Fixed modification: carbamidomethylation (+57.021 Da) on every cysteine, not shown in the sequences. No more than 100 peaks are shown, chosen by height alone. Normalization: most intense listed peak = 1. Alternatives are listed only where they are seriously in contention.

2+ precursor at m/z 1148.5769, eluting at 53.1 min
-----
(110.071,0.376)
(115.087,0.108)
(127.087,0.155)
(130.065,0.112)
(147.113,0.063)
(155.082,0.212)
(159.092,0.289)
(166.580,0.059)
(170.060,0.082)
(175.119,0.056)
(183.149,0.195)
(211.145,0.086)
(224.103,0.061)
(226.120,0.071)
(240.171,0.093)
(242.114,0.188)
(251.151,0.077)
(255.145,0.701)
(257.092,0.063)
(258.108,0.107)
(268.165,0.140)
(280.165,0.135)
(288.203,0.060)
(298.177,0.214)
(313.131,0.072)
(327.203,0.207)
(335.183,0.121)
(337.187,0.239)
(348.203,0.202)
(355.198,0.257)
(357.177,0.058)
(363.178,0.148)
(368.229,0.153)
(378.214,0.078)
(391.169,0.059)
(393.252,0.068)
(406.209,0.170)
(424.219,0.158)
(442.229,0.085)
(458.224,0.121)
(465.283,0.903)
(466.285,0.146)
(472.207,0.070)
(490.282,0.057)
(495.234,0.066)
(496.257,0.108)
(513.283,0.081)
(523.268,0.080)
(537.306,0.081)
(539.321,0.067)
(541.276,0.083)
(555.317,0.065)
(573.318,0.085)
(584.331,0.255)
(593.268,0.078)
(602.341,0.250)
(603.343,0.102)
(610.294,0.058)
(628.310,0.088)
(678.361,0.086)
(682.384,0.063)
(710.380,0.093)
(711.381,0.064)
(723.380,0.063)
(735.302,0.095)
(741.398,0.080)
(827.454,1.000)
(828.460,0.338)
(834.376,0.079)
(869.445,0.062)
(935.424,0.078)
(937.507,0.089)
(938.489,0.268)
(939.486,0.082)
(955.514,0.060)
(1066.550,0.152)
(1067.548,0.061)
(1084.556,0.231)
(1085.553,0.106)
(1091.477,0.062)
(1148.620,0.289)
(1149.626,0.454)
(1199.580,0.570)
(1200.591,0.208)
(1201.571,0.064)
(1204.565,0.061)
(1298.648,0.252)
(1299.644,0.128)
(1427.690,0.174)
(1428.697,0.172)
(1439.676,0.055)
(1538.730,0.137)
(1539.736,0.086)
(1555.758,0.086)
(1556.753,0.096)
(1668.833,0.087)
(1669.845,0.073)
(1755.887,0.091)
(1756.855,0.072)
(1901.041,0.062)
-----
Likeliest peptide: WSGPLSLQEVDEQPQHPLHV (0.99)
Elemental formula: C103H154N28O32
Monoisotopic mass: 2295.1284 Da
Cleavages seen: 13 of 19
Protein: Phosphatidylethanolamine-binding protein 1 (PEBP1, P30086)
Taxon: Homo sapiens
Neutral mass: 2295.139 Da
Order not shown by the fragments: W1-L5, P14-Q15, H19-V20
Fragment annotation: 827.45 = y7, 465.28 = y4, 255.15 = y2, 1199.58 = y10, 110.07 = immonium H, 828.46 = y7 iso1, 159.09 = immonium W, 938.49 = y8-NH3, 355.20 = internal SGPL, 1298.65 = y11, 602.34 = y5, 1084.56 = y9, 298.18 = internal PLS, 155.08 = internal GP, 1200.59 = y10 iso1, 348.20 = internal HPL, 183.15 = internal PL-CO, 242.11 = internal SGP, 1427.69 = y12, 1428.70 = y12 iso1, 127.09 = internal GP-CO, 368.23 = y3, 1066.55 = y9-H2O, 363.18 = internal PQH, 466.29 = y4 iso1, 268.17 = internal GPL, 1538.73 = y13-NH3, 280.17 = internal PLS-H2O, 1299.64 = y11 iso1, 458.22 = internal SLQE, 258.11 = internal QE, 1085.55 = y9 iso1, 603.34 = y5 iso1, 1556.75 = y13 iso1, 1755.89 = y15, 628.31 = b6, 1668.83 = y14, 1555.76 = y13, 211.15 = internal PL, 1539.74 = y13-NH3 iso1, 573.32 = internal PQHPL, 541.28 = b5, 939.49 = y8-NH3 iso1, 513.28 = a5, 523.27 = b5-H2O, 741.40 = b7, 251.15 = internal LH, 1669.85 = y14 iso1, 313.13 = b3-H2O, 226.12 = internal QP, 472.21 = internal QEVD, 539.32 = internal PLSLQ, 723.38 = b7-H2O, 869.45 = b8, 224.10 = internal SGP-H2O, 1067.55 = y9-H2O iso1, 955.51 = y8, 610.29 = b6-H2O, 357.18 = internal QEV

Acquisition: Species of origin: Homo sapiens. Recorded for this sample: clinical group: histologically normal; time: adult; material: kidney; extract: basic reversed-phase peptide fractionation; method: basic reversed-phase fractionation, LTQ Orbitrap Velos; fraction: 21. Fragmentation | HCD.